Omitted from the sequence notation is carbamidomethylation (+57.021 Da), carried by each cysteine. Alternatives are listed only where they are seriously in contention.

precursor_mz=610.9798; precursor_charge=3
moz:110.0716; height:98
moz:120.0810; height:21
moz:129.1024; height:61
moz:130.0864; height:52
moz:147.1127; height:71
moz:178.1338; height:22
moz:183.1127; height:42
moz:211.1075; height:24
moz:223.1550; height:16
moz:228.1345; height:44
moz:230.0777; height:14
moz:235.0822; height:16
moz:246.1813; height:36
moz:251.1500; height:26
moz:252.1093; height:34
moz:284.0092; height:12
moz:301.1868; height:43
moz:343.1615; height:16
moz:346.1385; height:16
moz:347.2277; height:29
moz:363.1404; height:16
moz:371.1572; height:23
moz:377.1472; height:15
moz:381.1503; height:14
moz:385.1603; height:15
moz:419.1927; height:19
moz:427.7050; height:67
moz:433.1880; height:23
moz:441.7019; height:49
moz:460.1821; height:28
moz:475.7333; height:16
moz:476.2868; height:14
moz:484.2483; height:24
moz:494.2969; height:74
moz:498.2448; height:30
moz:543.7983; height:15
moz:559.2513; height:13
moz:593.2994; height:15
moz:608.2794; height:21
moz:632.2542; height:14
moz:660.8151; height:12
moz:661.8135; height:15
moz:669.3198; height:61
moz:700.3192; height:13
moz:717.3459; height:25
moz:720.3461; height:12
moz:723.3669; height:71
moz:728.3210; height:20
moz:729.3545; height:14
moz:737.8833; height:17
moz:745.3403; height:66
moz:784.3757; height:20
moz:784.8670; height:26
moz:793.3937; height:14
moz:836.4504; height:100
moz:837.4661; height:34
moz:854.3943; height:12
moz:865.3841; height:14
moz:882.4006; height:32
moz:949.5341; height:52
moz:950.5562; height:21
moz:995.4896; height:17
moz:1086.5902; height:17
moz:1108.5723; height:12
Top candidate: LNEHNHHLINDFTVK
Match probability: 0.99
Elemental formula: C81H123N25O24
Calculated mass: 1829.9173 Da
Mass error: +0.2 ppm
Share of listed intensity explained: 71%
Bond coverage: 11 of 14
Source protein: C-terminal-binding protein 1 (CTBP1, Q13363)
Residues: 239-253
Protein's organism: Homo sapiens
Observed mass: 1829.918 Da
Assignments: 147.1127 (y1 +K); 246.1813 (y2 +V); 347.2277 (y3 +T); 494.2969 (y4 +F); 723.3669 (y6 +ND); 836.4504 (y7 +I); 949.5341 (y8 +L); 1086.5902 (y9 +H); 543.7983 (y9 2+); 737.8833 (y12 2+ +HNH); 228.1345 (b2 +LN); 608.2794 (b5 +EHN); 745.3403 (b6 +H); 882.4006 (b7 +H); 441.7019 (b7 2+); 995.4896 (b8 +L); 498.2448 (b8 2+); 1108.5723 (b9 +I); 669.3198 (b11 2+ +ND); 129.1024 (y1-H2O); 130.0864 (y1-NH3); 476.2868 (y4-H2O); 211.1075 (b2-NH3); 433.1880 (b7-NH3 2+); 660.8151 (b11-NH3 2+); 784.3757 (b13-H2O 2+); 784.8670 (b13-NH3 2+); 717.3459 (a6); 223.1550 (HL-CO internal); 230.0777 (ND internal); 251.1500 (HL internal); 252.1093 (HN internal); 343.1615 (IND internal); 363.1404 (NEH-H2O internal); 377.1472 (NDF internal); 381.1503 (NEH internal); 110.0716 (immonium H); 120.0810 (immonium F)

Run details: Sample from Homo sapiens. Fragmentation technique: HCD.